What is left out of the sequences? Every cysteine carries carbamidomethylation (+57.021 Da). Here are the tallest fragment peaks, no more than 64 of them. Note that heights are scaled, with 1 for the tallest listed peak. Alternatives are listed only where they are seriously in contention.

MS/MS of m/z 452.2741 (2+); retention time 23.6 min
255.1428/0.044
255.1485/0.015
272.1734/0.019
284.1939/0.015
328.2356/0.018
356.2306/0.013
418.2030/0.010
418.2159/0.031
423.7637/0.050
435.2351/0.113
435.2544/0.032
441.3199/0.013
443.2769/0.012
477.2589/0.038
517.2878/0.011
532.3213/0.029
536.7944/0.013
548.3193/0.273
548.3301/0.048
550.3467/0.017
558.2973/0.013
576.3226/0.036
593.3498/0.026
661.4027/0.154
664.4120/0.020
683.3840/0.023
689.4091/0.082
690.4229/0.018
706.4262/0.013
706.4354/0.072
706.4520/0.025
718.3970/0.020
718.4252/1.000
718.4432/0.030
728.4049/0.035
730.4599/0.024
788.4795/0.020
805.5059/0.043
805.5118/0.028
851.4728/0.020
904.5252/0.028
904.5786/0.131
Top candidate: GKGLLYPR, probability 99%
Modifications: none; Monoisotopic mass: 902.5338 Da; Share of listed intensity explained: 63%; Residues whose order the peaks leave open: P7-R8
Fragment annotation:
  272.1734 y2
  435.2351 y3
  548.3193 y4
  661.4027 y5
  718.4252 y6
  423.7637 y7^2
  356.2306 b4
  255.1428 y2-NH3
  328.2356 a4

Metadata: The biological source of the sample is Chryseobacterium nematophagum. Experimental condition: material: culture supernatant (secreted proteins); time: overnight culture; extract: TCA precipitation. The enzyme used for digestion was trypsin. Acquired on timsTOF HT.